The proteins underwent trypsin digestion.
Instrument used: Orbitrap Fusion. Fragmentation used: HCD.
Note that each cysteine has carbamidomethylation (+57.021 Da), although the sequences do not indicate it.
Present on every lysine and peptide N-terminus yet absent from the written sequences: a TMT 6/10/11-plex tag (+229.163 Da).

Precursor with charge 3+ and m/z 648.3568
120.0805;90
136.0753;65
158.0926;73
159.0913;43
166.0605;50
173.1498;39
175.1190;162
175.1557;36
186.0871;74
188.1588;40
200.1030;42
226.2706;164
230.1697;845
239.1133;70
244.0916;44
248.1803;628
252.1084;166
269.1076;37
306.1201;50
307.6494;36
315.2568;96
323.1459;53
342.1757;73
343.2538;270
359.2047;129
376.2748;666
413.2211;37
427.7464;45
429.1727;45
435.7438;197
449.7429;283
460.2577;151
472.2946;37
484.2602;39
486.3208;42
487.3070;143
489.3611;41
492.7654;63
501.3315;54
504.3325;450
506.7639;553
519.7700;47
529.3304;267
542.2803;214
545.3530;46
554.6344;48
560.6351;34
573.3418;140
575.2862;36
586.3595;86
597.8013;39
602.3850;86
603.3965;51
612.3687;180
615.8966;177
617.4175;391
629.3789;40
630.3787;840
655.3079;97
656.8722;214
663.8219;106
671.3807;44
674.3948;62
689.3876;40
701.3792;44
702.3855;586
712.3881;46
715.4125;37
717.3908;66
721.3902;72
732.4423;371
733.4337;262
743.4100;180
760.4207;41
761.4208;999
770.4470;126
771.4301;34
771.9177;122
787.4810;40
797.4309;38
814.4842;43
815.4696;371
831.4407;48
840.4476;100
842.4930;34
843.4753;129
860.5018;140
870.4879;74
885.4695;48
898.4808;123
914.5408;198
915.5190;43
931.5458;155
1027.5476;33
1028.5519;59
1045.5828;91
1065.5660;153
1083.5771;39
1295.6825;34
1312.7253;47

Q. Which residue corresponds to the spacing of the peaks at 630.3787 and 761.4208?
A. Observed difference: 131.0421. Matching residue: methionine (M). Residue mass: 131.0405.

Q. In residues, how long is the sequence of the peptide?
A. 12 residues in total.

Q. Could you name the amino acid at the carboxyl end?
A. Lysine (K).

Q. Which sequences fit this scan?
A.
#1 LWTMHNAQDLQK, 99%

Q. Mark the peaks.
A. b4 761.42; whole tag 230.17; b3 630.38; y1 376.27; b6(2+) 506.76; y2 504.33; y3 617.42; y4 732.44; b5(2+) 449.74; b1 343.25; b2 529.33; b7(2+) 542.28; b4-H2O 743.41; b3-H2O 612.37; HN internal 252.11; y6 931.55; y2-NH3 487.31; y5 860.50; y5-NH3 843.48; b5 898.48; b9(2+) 663.82; b9-NH3(2+) 655.31; a1 315.26; y7 1045.58; a3 602.39; NA internal 186.09; a5 870.49; NA-CO internal 158.09; y7-NH3 1028.55; HNA internal 323.15; NAQD internal 429.17; QD internal 244.09; immonium W 159.09; AQ internal 200.10; y2-H2O 486.32; b8-NH3(2+) 597.80; y4-NH3 715.41; MH internal 269.11; y5-H2O 842.49

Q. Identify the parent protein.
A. DNA mismatch repair protein Msh3 (MSH3, P20585), residues 1110 to 1121.

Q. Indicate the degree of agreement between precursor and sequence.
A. Theoretical m/z 648.3573; mass error -0.8 ppm.

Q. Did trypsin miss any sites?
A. There are none.

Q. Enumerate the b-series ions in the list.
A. b1, b2, b3, b4, b5, b6, b7 and b9.